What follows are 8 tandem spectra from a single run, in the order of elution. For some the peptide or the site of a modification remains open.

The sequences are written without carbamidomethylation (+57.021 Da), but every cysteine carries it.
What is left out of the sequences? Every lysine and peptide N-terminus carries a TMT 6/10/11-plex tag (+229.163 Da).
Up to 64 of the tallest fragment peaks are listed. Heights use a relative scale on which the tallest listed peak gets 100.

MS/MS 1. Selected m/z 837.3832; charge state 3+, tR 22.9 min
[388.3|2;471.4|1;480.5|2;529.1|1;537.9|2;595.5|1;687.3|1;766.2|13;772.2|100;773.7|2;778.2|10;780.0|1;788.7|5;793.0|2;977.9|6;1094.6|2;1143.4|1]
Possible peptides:
1. QKPES[Phospho]DDDS[Phospho]DRENK (confidence 0.90)
Molecular formula: C88[13C]12H165N24[15N]3O43P2
Mass error: -2.6 ppm
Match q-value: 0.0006
Taxon: Homo sapiens
Fragment ions:
[388.3|2 = ?;471.4|1 = ?;480.5|2 = y_6-H3PO4++;529.1|1 = ?;537.9|2 = y_7-H3PO4++;595.5|1 = ?;687.3|1 = ?;766.2|13 = ?;772.2|100 = ?;773.7|2 = ?;778.2|10 = ?;780.0|1 = ?;788.7|5 = ?;793.0|2 = ?;977.9|6 = ?;1094.6|2 = ?;1143.4|1 = ?]

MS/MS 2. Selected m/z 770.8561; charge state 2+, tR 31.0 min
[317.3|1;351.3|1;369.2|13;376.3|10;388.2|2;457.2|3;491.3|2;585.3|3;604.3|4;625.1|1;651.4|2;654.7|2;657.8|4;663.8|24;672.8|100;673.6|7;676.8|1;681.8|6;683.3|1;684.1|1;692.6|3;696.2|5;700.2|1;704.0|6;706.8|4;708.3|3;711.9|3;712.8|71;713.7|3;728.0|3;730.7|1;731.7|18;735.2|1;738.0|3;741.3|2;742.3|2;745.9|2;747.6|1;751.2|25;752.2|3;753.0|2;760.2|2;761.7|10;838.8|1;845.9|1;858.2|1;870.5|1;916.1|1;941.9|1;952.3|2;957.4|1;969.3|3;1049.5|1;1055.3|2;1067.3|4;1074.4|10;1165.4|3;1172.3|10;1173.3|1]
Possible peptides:
1. SAS[Phospho]QSS[Phospho]LDK (confidence 0.60)
2. SAS[Phospho]QS[Phospho]SLDK (confidence 0.35)
The doubt is over which residue is modified.
Taxon: Homo sapiens
Fragment ions for the leading candidate:
[317.3|1 = ?;351.3|1 = ?;369.2|13 = ?;376.3|10 = y_1;388.2|2 = ?;457.2|3 = b_3-H3PO4;491.3|2 = y_2;585.3|3 = b_4-H3PO4;604.3|4 = y_3;625.1|1 = ?;651.4|2 = ?;654.7|2 = ?;657.8|4 = ?;663.8|24 = ?;672.8|100 = ?;673.6|7 = ?;676.8|1 = ?;681.8|6 = ?;683.3|1 = ?;684.1|1 = ?;692.6|3 = ?;696.2|5 = ?;700.2|1 = ?;704.0|6 = ?;706.8|4 = ?;708.3|3 = ?;711.9|3 = ?;712.8|71 = ?;713.7|3 = ?;728.0|3 = ?;730.7|1 = ?;731.7|18 = ?;735.2|1 = ?;738.0|3 = ?;741.3|2 = ?;742.3|2 = ?;745.9|2 = ?;747.6|1 = ?;751.2|25 = ?;752.2|3 = ?;753.0|2 = ?;760.2|2 = ?;761.7|10 = precursor-H2O++;838.8|1 = ?;845.9|1 = ?;858.2|1 = ?;870.5|1 = ?;916.1|1 = ?;941.9|1 = ?;952.3|2 = ?;957.4|1 = ?;969.3|3 = y_6-NH3;1049.5|1 = ?;1055.3|2 = ?;1067.3|4 = b_8-H3PO4;1074.4|10 = ?;1165.4|3 = b_8;1172.3|10 = ?;1173.3|1 = ?]

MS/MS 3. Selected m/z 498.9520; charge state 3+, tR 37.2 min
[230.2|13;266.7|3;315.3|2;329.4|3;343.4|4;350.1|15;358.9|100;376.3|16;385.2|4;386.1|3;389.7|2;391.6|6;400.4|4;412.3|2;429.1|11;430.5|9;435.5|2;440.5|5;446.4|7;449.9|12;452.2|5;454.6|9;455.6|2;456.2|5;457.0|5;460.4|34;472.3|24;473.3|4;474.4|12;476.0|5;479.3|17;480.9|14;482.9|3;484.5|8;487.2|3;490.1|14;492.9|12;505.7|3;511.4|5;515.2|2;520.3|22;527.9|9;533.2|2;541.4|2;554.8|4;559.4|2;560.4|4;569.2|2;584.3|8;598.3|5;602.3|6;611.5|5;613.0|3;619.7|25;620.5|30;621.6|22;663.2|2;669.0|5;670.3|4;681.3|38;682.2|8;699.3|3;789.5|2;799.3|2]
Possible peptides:
1. LSPAT[Phospho]PSRK (confidence 0.98)
Molecular formula: C57[13C]8H114N15[15N]2O20P
Mass error: -2.1 ppm
Taxon: Homo sapiens
Fragment ions:
[230.2|13 = ?;266.7|3 = ?;315.3|2 = a_1;329.4|3 = ?;343.4|4 = b_1;350.1|15 = y_4-H2O++ or y_7-H2O+++;358.9|100 = y_4++;376.3|16 = y_1;385.2|4 = ?;386.1|3 = ?;389.7|2 = ?;391.6|6 = ?;400.4|4 = y_5-H3PO4++;412.3|2 = ?;429.1|11 = ?;430.5|9 = b_2;435.5|2 = ?;440.5|5 = ?;446.4|7 = ?;449.9|12 = ?;452.2|5 = ?;454.6|9 = ?;455.6|2 = ?;456.2|5 = ?;457.0|5 = ?;460.4|34 = ?;472.3|24 = ?;473.3|4 = ?;474.4|12 = ?;476.0|5 = ?;479.3|17 = ?;480.9|14 = ?;482.9|3 = ?;484.5|8 = ?;487.2|3 = ?;490.1|14 = ?;492.9|12 = ?;505.7|3 = ?;511.4|5 = b_8-H3PO4++;515.2|2 = ?;520.3|22 = ?;527.9|9 = ?;533.2|2 = ?;541.4|2 = ?;554.8|4 = ?;559.4|2 = ?;560.4|4 = b_8++;569.2|2 = ?;584.3|8 = ?;598.3|5 = ?;602.3|6 = ?;611.5|5 = ?;613.0|3 = ?;619.7|25 = y_3;620.5|30 = ?;621.6|22 = ?;663.2|2 = ?;669.0|5 = ?;670.3|4 = ?;681.3|38 = ?;682.2|8 = ?;699.3|3 = ?;789.5|2 = ?;799.3|2 = ?]

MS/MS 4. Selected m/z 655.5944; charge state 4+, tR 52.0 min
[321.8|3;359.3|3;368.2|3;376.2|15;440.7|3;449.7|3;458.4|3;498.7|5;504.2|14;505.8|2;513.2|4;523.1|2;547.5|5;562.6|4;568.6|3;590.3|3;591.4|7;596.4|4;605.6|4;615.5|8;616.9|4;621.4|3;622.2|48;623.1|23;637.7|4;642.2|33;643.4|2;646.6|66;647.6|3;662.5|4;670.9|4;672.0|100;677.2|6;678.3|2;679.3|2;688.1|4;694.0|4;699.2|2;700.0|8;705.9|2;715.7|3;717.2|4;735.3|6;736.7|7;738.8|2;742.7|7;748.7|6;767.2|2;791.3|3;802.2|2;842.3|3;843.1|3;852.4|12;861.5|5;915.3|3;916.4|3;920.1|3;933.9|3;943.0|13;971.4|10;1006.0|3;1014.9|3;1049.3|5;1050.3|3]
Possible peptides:
1. SPVGKS[Phospho]PPSTGSTYGSSQK (confidence 0.85)
2. S[Phospho]PVGKSPPSTGSTYGSSQK (confidence 0.10)
The doubt is over which residue is modified.
Molecular formula: C102[13C]12H187N25[15N]3O39P
Mass error: -2.9 ppm
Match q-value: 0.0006
Taxon: Homo sapiens
Fragment ions for the leading candidate:
[321.8|3 = ?;359.3|3 = ?;368.2|3 = ?;376.2|15 = y_1;440.7|3 = ?;449.7|3 = ?;458.4|3 = ?;498.7|5 = b_6-H3PO4++;504.2|14 = y_2;505.8|2 = ?;513.2|4 = b_3;523.1|2 = ?;547.5|5 = ?;562.6|4 = ?;568.6|3 = ?;590.3|3 = ?;591.4|7 = y_3;596.4|4 = ?;605.6|4 = ?;615.5|8 = ?;616.9|4 = ?;621.4|3 = ?;622.2|48 = ?;623.1|23 = ?;637.7|4 = ?;642.2|33 = ?;643.4|2 = ?;646.6|66 = ?;647.6|3 = ?;662.5|4 = ?;670.9|4 = ?;672.0|100 = ?;677.2|6 = ?;678.3|2 = ?;679.3|2 = ?;688.1|4 = ?;694.0|4 = ?;699.2|2 = ?;700.0|8 = ?;705.9|2 = ?;715.7|3 = ?;717.2|4 = ?;735.3|6 = y_5;736.7|7 = ?;738.8|2 = ?;742.7|7 = ?;748.7|6 = ?;767.2|2 = ?;791.3|3 = ?;802.2|2 = ?;842.3|3 = ?;843.1|3 = ?;852.4|12 = b_13-H2O++;861.5|5 = ?;915.3|3 = ?;916.4|3 = ?;920.1|3 = ?;933.9|3 = ?;943.0|13 = b_14++;971.4|10 = b_15++;1006.0|3 = ?;1014.9|3 = ?;1049.3|5 = ?;1050.3|3 = ?]

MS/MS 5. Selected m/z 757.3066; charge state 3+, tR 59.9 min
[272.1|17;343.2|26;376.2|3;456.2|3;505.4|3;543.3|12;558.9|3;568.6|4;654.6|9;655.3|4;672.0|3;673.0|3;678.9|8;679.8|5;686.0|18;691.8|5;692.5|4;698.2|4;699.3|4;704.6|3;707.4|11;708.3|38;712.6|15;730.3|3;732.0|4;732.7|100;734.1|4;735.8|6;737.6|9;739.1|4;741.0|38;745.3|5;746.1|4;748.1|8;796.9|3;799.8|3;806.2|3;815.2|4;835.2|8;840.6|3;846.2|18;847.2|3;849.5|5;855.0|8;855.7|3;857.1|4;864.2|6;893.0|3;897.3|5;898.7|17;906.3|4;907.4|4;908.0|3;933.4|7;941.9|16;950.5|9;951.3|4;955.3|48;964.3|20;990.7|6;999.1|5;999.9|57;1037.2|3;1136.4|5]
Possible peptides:
1. MNEEISS[Phospho]DS[Phospho]ESESLAPR (confidence 0.70)
2. MNEEISS[Phospho]DSES[Phospho]ESLAPR (confidence 0.10)
3. MNEEIS[Phospho]SDS[Phospho]ESESLAPR (confidence 0.05)
4. MNEEISSDS[Phospho]ES[Phospho]ESLAPR (confidence 0.05)
The doubt is over which residue is modified.
Taxon: Homo sapiens
Fragment ions for the leading candidate:
[272.1|17 = y_2;343.2|26 = y_3;376.2|3 = ?;456.2|3 = y_4;505.4|3 = ?;543.3|12 = y_5;558.9|3 = ?;568.6|4 = ?;654.6|9 = ?;655.3|4 = y_6-NH3;672.0|3 = ?;673.0|3 = ?;678.9|8 = ?;679.8|5 = ?;686.0|18 = ?;691.8|5 = b_9++;692.5|4 = ?;698.2|4 = ?;699.3|4 = ?;704.6|3 = ?;707.4|11 = b_10-H3PO4++;708.3|38 = ?;712.6|15 = y_12++;730.3|3 = ?;732.0|4 = ?;732.7|100 = ?;734.1|4 = ?;735.8|6 = ?;737.6|9 = ?;739.1|4 = ?;741.0|38 = ?;745.3|5 = ?;746.1|4 = ?;748.1|8 = ?;796.9|3 = ?;799.8|3 = b_11++;806.2|3 = ?;815.2|4 = ?;835.2|8 = ?;840.6|3 = ?;846.2|18 = b_5;847.2|3 = b_5 13C;849.5|5 = ?;855.0|8 = ?;855.7|3 = ?;857.1|4 = ?;864.2|6 = b_12++;893.0|3 = ?;897.3|5 = ?;898.7|17 = y_15++ or b_13-H2O++;906.3|4 = y_16-H3PO4++;907.4|4 = ?;908.0|3 = ?;933.4|7 = b_6;941.9|16 = ?;950.5|9 = ?;951.3|4 = ?;955.3|48 = y_16++;964.3|20 = b_14++;990.7|6 = ?;999.1|5 = ?;999.9|57 = b_15++;1037.2|3 = ?;1136.4|5 = ?]

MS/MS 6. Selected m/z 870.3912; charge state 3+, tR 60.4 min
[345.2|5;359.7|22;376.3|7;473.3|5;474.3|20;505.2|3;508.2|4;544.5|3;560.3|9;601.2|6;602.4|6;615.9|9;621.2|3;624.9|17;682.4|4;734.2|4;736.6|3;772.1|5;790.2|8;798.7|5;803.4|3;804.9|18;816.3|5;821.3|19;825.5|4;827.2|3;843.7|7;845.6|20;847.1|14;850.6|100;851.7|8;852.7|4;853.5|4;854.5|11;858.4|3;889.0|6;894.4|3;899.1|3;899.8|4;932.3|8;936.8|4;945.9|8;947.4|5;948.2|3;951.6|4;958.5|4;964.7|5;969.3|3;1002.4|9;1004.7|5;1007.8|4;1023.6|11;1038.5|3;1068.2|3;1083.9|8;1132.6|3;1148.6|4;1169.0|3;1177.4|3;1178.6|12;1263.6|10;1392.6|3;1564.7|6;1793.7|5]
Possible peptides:
1. DYLLS[Phospho]ESEDEGDNDGERK (confidence 0.75)
2. DYLLSES[Phospho]EDEGDNDGERK (confidence 0.20)
The doubt is over which residue is modified.
Taxon: Homo sapiens
Fragment ions for the leading candidate:
[345.2|5 = b_1;359.7|22 = y_4++;376.3|7 = y_1;473.3|5 = ?;474.3|20 = y_6++;505.2|3 = ?;508.2|4 = b_2;544.5|3 = ?;560.3|9 = y_8++;601.2|6 = ?;602.4|6 = ?;615.9|9 = y_9-H2O++;621.2|3 = b_3;624.9|17 = y_9++;682.4|4 = y_10++;734.2|4 = b_4;736.6|3 = ?;772.1|5 = ?;790.2|8 = ?;798.7|5 = ?;803.4|3 = b_5-H3PO4;804.9|18 = ?;816.3|5 = ?;821.3|19 = ?;825.5|4 = ?;827.2|3 = ?;843.7|7 = ?;845.6|20 = ?;847.1|14 = ?;850.6|100 = ?;851.7|8 = ?;852.7|4 = ?;853.5|4 = ?;854.5|11 = ?;858.4|3 = ?;889.0|6 = b_13++;894.4|3 = ?;899.1|3 = ?;899.8|4 = ?;932.3|8 = ?;936.8|4 = ?;945.9|8 = y_15-H3PO4++;947.4|5 = y_6;948.2|3 = ?;951.6|4 = ?;958.5|4 = ?;964.7|5 = ?;969.3|3 = ?;1002.4|9 = y_16-H3PO4++ or a_6;1004.7|5 = ?;1007.8|4 = ?;1023.6|11 = ?;1038.5|3 = ?;1068.2|3 = ?;1083.9|8 = ?;1132.6|3 = ?;1148.6|4 = b_8-H3PO4;1169.0|3 = ?;1177.4|3 = ?;1178.6|12 = ?;1263.6|10 = b_9-H3PO4;1392.6|3 = b_10-H3PO4;1564.7|6 = b_12-H3PO4;1793.7|5 = b_14-H3PO4]

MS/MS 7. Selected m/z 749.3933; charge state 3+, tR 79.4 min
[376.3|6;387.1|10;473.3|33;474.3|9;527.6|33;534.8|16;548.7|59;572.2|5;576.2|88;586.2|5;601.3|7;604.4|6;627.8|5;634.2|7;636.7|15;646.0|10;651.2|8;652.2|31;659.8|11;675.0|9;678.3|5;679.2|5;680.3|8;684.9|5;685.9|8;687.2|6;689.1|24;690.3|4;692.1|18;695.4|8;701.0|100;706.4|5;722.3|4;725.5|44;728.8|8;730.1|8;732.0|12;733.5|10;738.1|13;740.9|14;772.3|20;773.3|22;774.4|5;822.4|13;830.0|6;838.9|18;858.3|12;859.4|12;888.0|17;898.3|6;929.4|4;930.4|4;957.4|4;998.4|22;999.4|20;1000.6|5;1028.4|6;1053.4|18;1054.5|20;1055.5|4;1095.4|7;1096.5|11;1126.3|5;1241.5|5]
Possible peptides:
1. ALSGGGSVAS[Phospho]PPPSPAMPK (confidence 0.85)
2. ALS[Phospho]GGGSVASPPPSPAMPK (confidence 0.05)
The doubt is over which residue is modified.
Molecular formula: C90[13C]8H163N22[15N]2O31PS
Mass error: -0.1 ppm
Taxon: Homo sapiens
Fragment ions for the leading candidate:
[376.3|6 = y_1;387.1|10 = ?;473.3|33 = y_2;474.3|9 = y_2 13C;527.6|33 = y_8++;534.8|16 = ?;548.7|59 = b_10++;572.2|5 = ?;576.2|88 = y_9++;586.2|5 = y_3-H2O;601.3|7 = ?;604.4|6 = y_3;627.8|5 = ?;634.2|7 = ?;636.7|15 = b_12-H2O++;646.0|10 = b_12++ or y_11-H3PO4++;651.2|8 = ?;652.2|31 = ?;659.8|11 = y_10++;675.0|9 = ?;678.3|5 = ?;679.2|5 = ?;680.3|8 = ?;684.9|5 = ?;685.9|8 = ?;687.2|6 = ?;689.1|24 = b_14-H3PO4++;690.3|4 = ?;692.1|18 = ?;695.4|8 = ?;701.0|100 = ?;706.4|5 = ?;722.3|4 = ?;725.5|44 = ?;728.8|8 = b_14-H2O++;730.1|8 = ?;732.0|12 = ?;733.5|10 = ?;738.1|13 = ?;740.9|14 = ?;772.3|20 = y_5;773.3|22 = b_16-H3PO4++;774.4|5 = ?;822.4|13 = b_16++;830.0|6 = ?;838.9|18 = b_17-H3PO4++;858.3|12 = b_8;859.4|12 = y_6;888.0|17 = ?;898.3|6 = ?;929.4|4 = b_9;930.4|4 = ?;957.4|4 = ?;998.4|22 = b_10-H3PO4;999.4|20 = ?;1000.6|5 = ?;1028.4|6 = ?;1053.4|18 = y_8;1054.5|20 = ?;1055.5|4 = ?;1095.4|7 = b_11-H3PO4;1096.5|11 = b_10;1126.3|5 = ?;1241.5|5 = ?]

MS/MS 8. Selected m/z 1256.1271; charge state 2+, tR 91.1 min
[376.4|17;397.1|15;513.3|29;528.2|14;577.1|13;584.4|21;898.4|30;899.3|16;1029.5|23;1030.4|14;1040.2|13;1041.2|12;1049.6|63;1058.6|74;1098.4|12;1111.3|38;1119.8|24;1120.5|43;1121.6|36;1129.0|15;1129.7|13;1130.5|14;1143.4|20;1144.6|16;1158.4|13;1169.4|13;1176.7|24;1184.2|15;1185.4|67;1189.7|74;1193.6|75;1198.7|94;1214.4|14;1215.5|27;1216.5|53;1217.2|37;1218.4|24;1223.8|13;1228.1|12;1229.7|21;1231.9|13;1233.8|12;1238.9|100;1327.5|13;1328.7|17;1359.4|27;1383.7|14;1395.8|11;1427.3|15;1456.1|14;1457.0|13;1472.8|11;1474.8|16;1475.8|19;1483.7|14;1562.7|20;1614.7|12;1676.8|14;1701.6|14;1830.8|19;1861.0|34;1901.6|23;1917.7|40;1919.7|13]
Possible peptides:
1. S[Phospho]PTGPSNSFLANMGGTVAHK (confidence 0.45)
2. SPTGPSNS[Phospho]FLANMGGTVAHK (confidence 0.20)
3. SPTGPS[Phospho]NSFLANMGGTVAHK (confidence 0.15)
4. SPT[Phospho]GPSNSFLANMGGTVAHK (confidence 0.10)
The doubt is over which residue is modified.
Taxon: Homo sapiens
Fragment ions for the leading candidate:
[376.4|17 = y_1;397.1|15 = b_1;513.3|29 = y_2;528.2|14 = ?;577.1|13 = b_3-H2O;584.4|21 = y_3;898.4|30 = y_7;899.3|16 = y_7 13C;1029.5|23 = y_8;1030.4|14 = y_8 13C;1040.2|13 = ?;1041.2|12 = ?;1049.6|63 = ?;1058.6|74 = ?;1098.4|12 = ?;1111.3|38 = ?;1119.8|24 = ?;1120.5|43 = ?;1121.6|36 = ?;1129.0|15 = ?;1129.7|13 = ?;1130.5|14 = ?;1143.4|20 = y_9;1144.6|16 = y_9 13C;1158.4|13 = ?;1169.4|13 = ?;1176.7|24 = ?;1184.2|15 = b_9;1185.4|67 = ?;1189.7|74 = ?;1193.6|75 = ?;1198.7|94 = ?;1214.4|14 = y_10;1215.5|27 = ?;1216.5|53 = ?;1217.2|37 = ?;1218.4|24 = ?;1223.8|13 = ?;1228.1|12 = ?;1229.7|21 = ?;1231.9|13 = ?;1233.8|12 = ?;1238.9|100 = ?;1327.5|13 = y_11;1328.7|17 = ?;1359.4|27 = ?;1383.7|14 = ?;1395.8|11 = ?;1427.3|15 = ?;1456.1|14 = ?;1457.0|13 = ?;1472.8|11 = ?;1474.8|16 = y_12;1475.8|19 = ?;1483.7|14 = ?;1562.7|20 = ?;1614.7|12 = ?;1676.8|14 = ?;1701.6|14 = ?;1830.8|19 = ?;1861.0|34 = ?;1901.6|23 = ?;1917.7|40 = ?;1919.7|13 = ?]

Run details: The specimen is from Homo sapiens. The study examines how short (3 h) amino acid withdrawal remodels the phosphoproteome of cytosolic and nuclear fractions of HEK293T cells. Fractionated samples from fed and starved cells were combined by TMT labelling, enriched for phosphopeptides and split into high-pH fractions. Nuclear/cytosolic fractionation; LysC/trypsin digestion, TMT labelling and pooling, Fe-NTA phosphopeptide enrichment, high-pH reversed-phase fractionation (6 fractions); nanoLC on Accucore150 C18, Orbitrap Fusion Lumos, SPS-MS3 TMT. Experimental condition: strain: HEK293T; material: cells; extract: phosphopeptide enrichment (Fe-NTA); fraction: 1. Enzyme used for proteolysis: trypsin. Mass spectrometer: Orbitrap Fusion Lumos. Fragmentation method: CID. Fragment tolerance: 0.5 m/z.